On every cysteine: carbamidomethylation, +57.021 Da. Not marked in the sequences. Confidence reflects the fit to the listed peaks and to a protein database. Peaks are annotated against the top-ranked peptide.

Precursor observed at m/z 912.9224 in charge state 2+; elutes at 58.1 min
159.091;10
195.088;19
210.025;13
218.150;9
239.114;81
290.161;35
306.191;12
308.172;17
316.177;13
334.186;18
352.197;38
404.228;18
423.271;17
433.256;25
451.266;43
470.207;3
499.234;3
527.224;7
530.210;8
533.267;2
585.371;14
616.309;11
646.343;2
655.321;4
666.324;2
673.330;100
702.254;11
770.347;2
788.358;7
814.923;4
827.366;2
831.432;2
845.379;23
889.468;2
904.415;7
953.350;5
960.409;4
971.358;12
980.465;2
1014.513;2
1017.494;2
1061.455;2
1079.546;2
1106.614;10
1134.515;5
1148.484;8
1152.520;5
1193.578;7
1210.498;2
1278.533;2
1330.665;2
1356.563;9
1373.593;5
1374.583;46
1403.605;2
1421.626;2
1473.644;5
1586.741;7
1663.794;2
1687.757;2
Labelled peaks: 218.150 (y2 +AK); 404.228 (y3 +W); 616.309 (y5 +PD); 673.330 (y6 +G); 788.358 (y7 +N[+0.9840]); 845.379 (y8 +G); 960.409 (y9 +D); 1061.455 (y10 +T); 1148.484 (y11 +S); 1374.583 (y13 +PE); 1473.644 (y14 +V); 1586.741 (y15 +I); 239.114 (b2 +HT); 352.197 (b3 +I); 451.266 (b4 +V); 980.465 (b9); 1152.520 (b11 +GN[+0.9840]); 1421.626 (b14 +GPD); 655.321 (y6-H2O); 770.347 (y7-H2O); 827.366 (y8-H2O); 1356.563 (y13-H2O); 334.186 (b3-H2O); 433.256 (b4-H2O); 1134.515 (b11-H2O); 1403.605 (b14-H2O); 423.271 (a4); 904.415 (precursor-NH3++); 470.207 (int(PDWA)); 530.210 (int(PESTD)); 159.091 (imm(W))
Peptide matches:
  HTIVPESTDGN[+0.9840]GPDWAK, very strong
PTMs: deamidation on N11
Calculated monoisotopic mass: 1823.8326 Da
Error: -1.3 ppm
Matched intensity: 71%
Bond coverage: 12 of 16
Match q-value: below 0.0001
Measured neutral mass: 1823.830 Da
Order taken from the database: H1-T2, P5-E6, P13-D14, A16-K17

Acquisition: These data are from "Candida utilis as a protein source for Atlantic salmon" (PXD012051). Derived from Salmo salar. Sample details: material: blood plasma. Digest: trypsin. Instrument: Q Exactive.